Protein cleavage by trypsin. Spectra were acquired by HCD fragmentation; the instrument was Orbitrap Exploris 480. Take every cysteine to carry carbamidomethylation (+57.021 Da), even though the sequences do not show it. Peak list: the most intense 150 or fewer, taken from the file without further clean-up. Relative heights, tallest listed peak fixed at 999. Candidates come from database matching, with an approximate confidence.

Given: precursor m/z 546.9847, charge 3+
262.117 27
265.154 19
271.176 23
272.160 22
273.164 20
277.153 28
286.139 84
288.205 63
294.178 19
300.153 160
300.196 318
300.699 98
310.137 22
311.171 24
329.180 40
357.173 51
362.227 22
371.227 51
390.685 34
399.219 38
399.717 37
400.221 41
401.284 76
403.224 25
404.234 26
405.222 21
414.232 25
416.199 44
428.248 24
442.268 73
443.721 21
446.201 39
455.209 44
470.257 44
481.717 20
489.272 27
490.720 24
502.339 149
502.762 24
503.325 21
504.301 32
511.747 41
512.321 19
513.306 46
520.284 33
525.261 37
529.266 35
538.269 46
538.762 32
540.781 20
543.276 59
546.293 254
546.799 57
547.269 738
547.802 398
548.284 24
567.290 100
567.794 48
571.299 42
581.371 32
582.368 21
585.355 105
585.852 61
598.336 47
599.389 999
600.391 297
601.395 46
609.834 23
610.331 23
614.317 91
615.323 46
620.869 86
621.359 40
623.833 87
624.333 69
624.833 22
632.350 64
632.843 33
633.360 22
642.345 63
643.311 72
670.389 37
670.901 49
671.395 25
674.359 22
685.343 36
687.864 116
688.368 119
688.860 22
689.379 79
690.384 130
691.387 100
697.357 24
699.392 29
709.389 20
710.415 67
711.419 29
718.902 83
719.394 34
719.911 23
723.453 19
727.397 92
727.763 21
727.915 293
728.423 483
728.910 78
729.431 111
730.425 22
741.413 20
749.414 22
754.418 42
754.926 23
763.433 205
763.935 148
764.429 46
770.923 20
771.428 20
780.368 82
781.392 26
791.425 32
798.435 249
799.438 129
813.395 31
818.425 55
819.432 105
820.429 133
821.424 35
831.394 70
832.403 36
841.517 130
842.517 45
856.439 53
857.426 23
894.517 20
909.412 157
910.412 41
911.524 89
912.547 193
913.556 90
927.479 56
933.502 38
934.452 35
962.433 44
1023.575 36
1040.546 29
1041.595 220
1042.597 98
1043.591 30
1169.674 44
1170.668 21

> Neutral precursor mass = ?
With 1.00728 as the proton mass, (m/z − 1.00728) × 3 = 1637.932 Da.

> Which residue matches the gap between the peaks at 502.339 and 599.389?
The interval measures 97.050 and matches proline (P), residue mass 97.053.

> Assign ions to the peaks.
288.205	y2
401.284	y3
502.339	y4
599.389	y5
300.196	y5²⁺
728.423	y6
841.517	y7
912.547	y8
1041.595	y9
1169.674	y10
585.355	y10²⁺
620.869	y11²⁺
670.389	y12²⁺
727.915	y13²⁺
763.433	y14²⁺
300.153	b3
399.219	b4
470.257	b5
727.397	b7
798.435	b8
911.524	b9
1040.546	b10
271.176	y2-NH3
581.371	y5-H2O
710.415	y6-H2O
1023.575	y9-H2O
718.902	y13-H2O²⁺
719.394	y13-NH3²⁺
754.418	y14-H2O²⁺
709.389	b7-H2O
272.160	a3
371.227	a4
442.268	a5
286.139	int ADV
311.171	int AKE-H2O
329.180	int AKE
400.221	int AKEA
414.232	int DVAK
428.248	int VAKE
300.699	y5²⁺ iso1
585.852	y10²⁺ iso1
600.391	y5 iso1
601.395	y5 iso2
711.419	y6-H2O iso1
729.431	y6 iso1
754.926	y14-H2O²⁺ iso1
763.935	y14²⁺ iso1
764.429	y14²⁺ iso2
799.438	b8 iso1
842.517	y7 iso1
913.556	y8 iso1
1042.597	y9 iso1
1170.668	y10 iso1

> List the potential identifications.
LADVAKEAIEPTLLR - almost certain, 99%

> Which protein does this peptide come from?
Type I restriction enzyme R protein N-terminal domain-containing protein (MXAN_6798, Q1CXF8), residues 221 to 235.

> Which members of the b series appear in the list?
b3, b4, b5, b7, b8, b9 and b10.

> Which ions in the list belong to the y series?
y2, y3, y4, y5, y6, y7, y8, y9, y10, y11, y12, y13 and y14.

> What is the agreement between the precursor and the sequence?
That is an error of -1.8 ppm, since the calculated m/z is 546.9857.